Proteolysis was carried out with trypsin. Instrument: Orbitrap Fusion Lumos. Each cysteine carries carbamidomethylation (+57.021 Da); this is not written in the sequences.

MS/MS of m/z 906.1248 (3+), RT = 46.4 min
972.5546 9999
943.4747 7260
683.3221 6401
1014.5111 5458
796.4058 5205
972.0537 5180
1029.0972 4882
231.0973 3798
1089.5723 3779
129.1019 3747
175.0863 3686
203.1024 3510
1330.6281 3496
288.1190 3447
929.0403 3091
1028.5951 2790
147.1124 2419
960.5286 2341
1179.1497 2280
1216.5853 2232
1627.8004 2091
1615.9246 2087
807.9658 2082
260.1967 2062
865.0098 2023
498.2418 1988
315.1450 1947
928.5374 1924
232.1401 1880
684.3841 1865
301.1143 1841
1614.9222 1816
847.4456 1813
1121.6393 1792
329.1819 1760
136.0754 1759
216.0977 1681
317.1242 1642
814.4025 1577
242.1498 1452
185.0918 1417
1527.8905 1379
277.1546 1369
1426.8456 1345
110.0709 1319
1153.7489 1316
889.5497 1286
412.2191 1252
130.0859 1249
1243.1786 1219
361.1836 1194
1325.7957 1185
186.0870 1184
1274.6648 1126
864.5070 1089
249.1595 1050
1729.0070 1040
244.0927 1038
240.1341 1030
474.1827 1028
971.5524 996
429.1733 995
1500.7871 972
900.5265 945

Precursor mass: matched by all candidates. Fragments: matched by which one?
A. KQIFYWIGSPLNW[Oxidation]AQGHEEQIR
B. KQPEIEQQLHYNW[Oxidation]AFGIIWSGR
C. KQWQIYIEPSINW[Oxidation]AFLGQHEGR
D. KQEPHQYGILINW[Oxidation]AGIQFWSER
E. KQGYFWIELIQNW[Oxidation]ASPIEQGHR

Answer: C
Number of matched b and y ions: 0 for A, 1 for B, 16 for C, 0 for D and 0 for E.

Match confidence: highly likely
Fragment annotation: 232.1401 [y2], 361.1836 [y3], 498.2418 [y4], 683.3221 [y6], 796.4058 [y7], 943.4747 [y8], 1014.5111 [y9], 1216.5853 [y10], 1330.6281 [y11], 1627.8004 [y14], 814.4025 [y14(2+)], 684.3841 [b5], 847.4456 [b6], 960.5286 [b7], 1089.5723 [b8], 1500.7871 [b12], 240.1341 [b2-NH3], 412.2191 [int(PSIN)], 110.0709 [imm. H], 136.0754 [imm. Y]